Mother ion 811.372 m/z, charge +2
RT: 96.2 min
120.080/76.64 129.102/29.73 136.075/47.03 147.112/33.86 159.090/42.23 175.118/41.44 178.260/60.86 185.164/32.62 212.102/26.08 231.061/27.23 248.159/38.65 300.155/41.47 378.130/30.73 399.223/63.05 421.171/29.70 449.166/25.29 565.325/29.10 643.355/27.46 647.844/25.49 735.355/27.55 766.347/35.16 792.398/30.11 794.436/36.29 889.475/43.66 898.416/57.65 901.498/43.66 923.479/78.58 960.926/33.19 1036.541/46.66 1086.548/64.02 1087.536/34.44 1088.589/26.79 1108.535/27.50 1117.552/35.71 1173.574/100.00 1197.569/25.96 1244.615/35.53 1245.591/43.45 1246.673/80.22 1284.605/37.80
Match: N[Deamidated]DFASYETQFGITK
Chance of being right: 0.95
Mods: deamidation on N1; Monoisotopic mass: 1620.7308 Da; Share of listed intensity explained: 41%; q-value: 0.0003; Observed mass: 1620.729 Da; Order taken from the database: N1-D2, T8-Q9, F10-I12
Peak annotations:
120.080: immonium F
129.102: y1-H2O
136.075: immonium Y
147.112: y1
231.061: b2
248.159: y2
378.130: b3
421.171: a4
449.166: b4
565.325: y5
794.436: y7
923.479: y8
1086.548: y9
1173.574: y10
1244.615: y11

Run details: Yeast (Saccharomyces cerevisiae) strains expressing HA-tagged Tom40 or a Tom40-18 variant were compared with a pdr5-deletion strain carrying the empty p426-ADH vector, four replicates each. The design likely probes proteins associated with the mitochondrial outer membrane translocase Tom40. Recorded for this sample: organism: Saccharomyces cerevisiae. Proteins were proteolysed with trypsin. Fragment ions were generated by HCD.